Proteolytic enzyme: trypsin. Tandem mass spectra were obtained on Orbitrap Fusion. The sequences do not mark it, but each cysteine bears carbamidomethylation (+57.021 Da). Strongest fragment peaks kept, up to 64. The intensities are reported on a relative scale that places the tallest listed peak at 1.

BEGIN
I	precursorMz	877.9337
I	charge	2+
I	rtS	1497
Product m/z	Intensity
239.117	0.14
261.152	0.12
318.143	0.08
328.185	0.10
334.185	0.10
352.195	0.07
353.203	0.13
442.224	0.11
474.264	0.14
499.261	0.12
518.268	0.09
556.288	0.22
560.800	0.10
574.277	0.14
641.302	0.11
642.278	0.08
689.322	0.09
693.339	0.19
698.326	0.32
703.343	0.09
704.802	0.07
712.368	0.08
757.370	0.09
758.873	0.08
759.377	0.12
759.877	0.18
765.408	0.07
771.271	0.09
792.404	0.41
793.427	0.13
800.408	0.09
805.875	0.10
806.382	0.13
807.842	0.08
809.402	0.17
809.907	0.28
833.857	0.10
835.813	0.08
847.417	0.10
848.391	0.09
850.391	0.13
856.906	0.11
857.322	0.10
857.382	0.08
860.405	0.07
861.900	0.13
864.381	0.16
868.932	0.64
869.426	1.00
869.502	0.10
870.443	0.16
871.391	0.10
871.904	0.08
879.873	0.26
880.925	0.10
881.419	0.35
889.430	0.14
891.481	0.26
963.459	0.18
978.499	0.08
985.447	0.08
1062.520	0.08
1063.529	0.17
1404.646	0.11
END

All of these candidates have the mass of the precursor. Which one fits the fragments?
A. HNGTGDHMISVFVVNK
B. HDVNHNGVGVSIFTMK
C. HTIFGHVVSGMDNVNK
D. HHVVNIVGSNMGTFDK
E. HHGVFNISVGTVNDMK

C; HTIFGHVVSGMDNVNK.

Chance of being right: 99%
What each peak is: 239.117 = b2, 261.152 = y2, 334.185 = b3-H2O, 352.195 = b3, 474.264 = y4, 499.261 = b4, 518.268 = b10(2+), 556.288 = b5, 641.302 = b12(2+), 689.322 = b13-H2O(2+), 693.339 = b6, 698.326 = b13(2+), 758.873 = y14(2+), 759.377 = y14(2+) M+1, 759.877 = y14(2+) M+2, 792.404 = b7, 800.408 = y15-H2O(2+), 809.402 = y15(2+), 809.907 = y15(2+) M+1, 864.381 = y8, 868.932 = parent-H2O(2+), 869.426 = parent-NH3(2+), 891.481 = b8, 963.459 = y9, 978.499 = b9, 1062.520 = y10